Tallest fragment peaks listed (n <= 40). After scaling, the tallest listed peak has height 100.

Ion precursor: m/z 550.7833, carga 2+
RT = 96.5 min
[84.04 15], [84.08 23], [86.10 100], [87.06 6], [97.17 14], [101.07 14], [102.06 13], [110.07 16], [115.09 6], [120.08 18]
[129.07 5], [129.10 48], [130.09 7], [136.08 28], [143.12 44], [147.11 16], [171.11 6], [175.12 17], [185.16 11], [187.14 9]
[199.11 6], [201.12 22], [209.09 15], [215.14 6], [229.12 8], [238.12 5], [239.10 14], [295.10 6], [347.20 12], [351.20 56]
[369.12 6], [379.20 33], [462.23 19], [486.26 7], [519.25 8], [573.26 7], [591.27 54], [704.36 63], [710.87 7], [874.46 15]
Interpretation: EPGLLEDATR, probability 99%
Elemental formula: C46H77N13O18
Precursor error: +1.0 ppm
Explained intensity: 54%
Cleavages seen: 7 of 9
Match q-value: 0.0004
Source protein: Putative helicase Ski2 (tst, Q9BI21)
Protein positions: 87-96
Taxon: Drosophila melanogaster
Measured neutral mass: 1099.552 Da
Order not fixed by the main ion series: G3-L4, A8-T9
Fragment annotation:
- E-H2O immonium, 84.04
- L/I immonium, 86.10
- a(1), 102.06
- internal GL-CO, 143.12
- internal GL, 171.11
- y(1), 175.12
- a(2), 199.11
- b(2)-H2O, 209.09
- y(3), 347.20
- b(4)-H2O, 379.20
- y(4), 462.23
- y(9)++, 486.26
- y(5)-H2O, 573.26
- y(5), 591.27
- y(6), 704.36
- y(8), 874.46

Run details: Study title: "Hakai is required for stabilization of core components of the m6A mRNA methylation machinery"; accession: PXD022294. Taxonomy: Drosophila melanogaster. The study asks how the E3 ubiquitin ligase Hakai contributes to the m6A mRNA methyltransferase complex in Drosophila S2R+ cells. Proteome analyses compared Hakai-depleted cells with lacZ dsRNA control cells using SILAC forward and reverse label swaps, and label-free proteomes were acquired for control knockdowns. The sample: strain: S2R+; material: cells; genotype: control knockdown (lacZ dsRNA). Proteins were cut into peptides with trypsin. Mass spectrometer Q Exactive Plus, fragmentation HCD.